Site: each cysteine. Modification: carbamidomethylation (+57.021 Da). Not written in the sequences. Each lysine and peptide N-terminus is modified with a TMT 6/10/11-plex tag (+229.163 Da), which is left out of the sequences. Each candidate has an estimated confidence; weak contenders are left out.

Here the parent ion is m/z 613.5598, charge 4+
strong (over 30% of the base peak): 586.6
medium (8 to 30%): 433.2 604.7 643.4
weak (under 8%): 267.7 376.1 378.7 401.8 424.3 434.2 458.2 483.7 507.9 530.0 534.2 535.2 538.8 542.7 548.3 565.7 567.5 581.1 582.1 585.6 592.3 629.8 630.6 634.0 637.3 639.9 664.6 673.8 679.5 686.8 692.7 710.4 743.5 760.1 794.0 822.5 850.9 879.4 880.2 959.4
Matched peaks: 586.6 = b15+++ | 433.2 = y2 | 458.2 = b6++ | 507.9 = b7++ | 679.5 = b10++ | 743.5 = b11++ | 794.0 = b12++ | 710.4 = y12-H2O++ | 534.2 = y3 | 629.8 = b9++ | 538.8 = y9-H2O++ | 822.5 = b13++ | 434.2 = y2 isotope | 535.2 = y3 isotope
Best candidate: HGCAFLVDEVQTGGGCTGK (confident)
Modifications: only the fixed ones
Molecular formula: C98[13C]8H169N27[15N]2O33S2
Monoisotopic mass: 2450.2088 Da
Bond coverage: 10 of 18
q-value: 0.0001
Protein: 4-aminobutyrate aminotransferase, mitochondrial (Abat, P61922)
Measured neutral mass: 2450.210 Da
Residues the ladder does not order: H1-L6, D8-E9, G18-K19

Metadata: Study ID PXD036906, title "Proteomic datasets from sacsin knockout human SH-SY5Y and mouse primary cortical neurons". In terms of species, the sample is from Mus musculus. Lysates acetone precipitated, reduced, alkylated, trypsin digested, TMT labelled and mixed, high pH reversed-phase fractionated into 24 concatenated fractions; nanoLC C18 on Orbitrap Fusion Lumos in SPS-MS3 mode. The peptides come from proteins digested with trypsin. Ions fragmented via CID. Fragments were measured at unit resolution, so match them within 0.5 m/z.